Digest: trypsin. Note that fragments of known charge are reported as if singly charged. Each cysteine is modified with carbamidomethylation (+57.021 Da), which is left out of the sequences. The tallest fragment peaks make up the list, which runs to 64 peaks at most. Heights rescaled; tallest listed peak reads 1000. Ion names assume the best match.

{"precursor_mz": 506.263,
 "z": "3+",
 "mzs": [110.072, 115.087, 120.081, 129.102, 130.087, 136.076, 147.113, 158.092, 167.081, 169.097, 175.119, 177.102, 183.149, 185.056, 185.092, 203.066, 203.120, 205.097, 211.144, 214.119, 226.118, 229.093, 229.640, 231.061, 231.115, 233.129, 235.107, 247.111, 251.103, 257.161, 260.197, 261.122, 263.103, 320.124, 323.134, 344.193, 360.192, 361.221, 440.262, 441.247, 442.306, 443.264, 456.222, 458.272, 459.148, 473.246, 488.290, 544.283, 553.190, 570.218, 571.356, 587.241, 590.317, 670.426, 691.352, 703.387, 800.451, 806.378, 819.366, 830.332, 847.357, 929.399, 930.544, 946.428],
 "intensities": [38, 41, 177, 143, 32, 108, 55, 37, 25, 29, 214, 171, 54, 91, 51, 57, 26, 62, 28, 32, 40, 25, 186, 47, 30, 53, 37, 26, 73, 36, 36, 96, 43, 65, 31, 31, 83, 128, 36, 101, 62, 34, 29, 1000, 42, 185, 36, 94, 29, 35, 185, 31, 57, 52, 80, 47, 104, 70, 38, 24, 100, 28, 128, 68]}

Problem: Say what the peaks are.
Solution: y1 = 175.119 | y3 = 361.221 | y4 = 458.272 | y4^2 = 229.640 | y5 = 571.356 | y6 = 670.426 | y8 = 930.544 | b2 = 231.061 | b4 = 459.148 | b5 = 587.241 | b7 = 847.357 | b8 = 946.428 | y1-17 = 158.092 | y2-17 = 257.161 | y3-17 = 344.193 | y4-18 = 440.262 | y4-17 = 441.247 | b5-17 = 570.218 | b7-17 = 830.332 | b8-17 = 929.399 | a2 = 203.066 | a7 = 819.366 | int PS-18 = 167.081 | int LP-28 = 183.149 | int PS = 185.092 | int LP = 211.144 | int NN = 229.093 | int PY-28 = 233.129 | int PY = 261.122 | int PYV = 360.192 | int KPYV = 488.290 | imm Y = 136.076

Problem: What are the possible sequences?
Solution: DDNNKPYVLPSVR
Confidence in the match: 0.99

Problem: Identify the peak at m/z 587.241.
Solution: The peak at m/z 587.241 belongs to b5, i.e. the first 5 residues (DDNNK), charge 1+.

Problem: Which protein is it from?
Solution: Aspartate aminotransferase (LOC118273610, A0A9R0EP19, Spodoptera frugiperda), residues 68 to 80 (shared; other genes: 1).

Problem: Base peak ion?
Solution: The peak at m/z 458.272 is assigned to y4, which represents the last 4 residues (PSVR), charge 1+.